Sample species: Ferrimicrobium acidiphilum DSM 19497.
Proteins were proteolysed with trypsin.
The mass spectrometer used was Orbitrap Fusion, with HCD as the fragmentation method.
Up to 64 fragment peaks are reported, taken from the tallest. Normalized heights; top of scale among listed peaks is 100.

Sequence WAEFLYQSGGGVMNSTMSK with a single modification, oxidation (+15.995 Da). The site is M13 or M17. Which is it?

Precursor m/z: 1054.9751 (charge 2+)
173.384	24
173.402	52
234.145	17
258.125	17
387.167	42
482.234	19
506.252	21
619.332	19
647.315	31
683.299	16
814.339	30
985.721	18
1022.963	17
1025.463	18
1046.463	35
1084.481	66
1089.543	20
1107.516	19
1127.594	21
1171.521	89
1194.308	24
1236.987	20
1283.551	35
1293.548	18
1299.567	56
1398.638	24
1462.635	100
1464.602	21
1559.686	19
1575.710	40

The modification is assigned to M17: WAEFLYQSGGGVMNSTM[+15.9949]SK. Localization to M17 is in line with y4 at 482.234 and y6 at 683.299; localization to M13 is not.

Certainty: good
Assignments: 234.145 (y2) | 258.125 (b2) | 387.167 (b3) | 482.234 (y4) | 647.315 (b5) | 683.299 (y6) | 814.339 (y7) | 1025.463 (b8) | 1046.463 (precursor-NH3++) | 1084.481 (y11) | 1107.516 (y12-CH4SO) | 1171.521 (y12) | 1299.567 (y13) | 1398.638 (y14-CH4SO) | 1462.635 (y14) | 1575.710 (y15)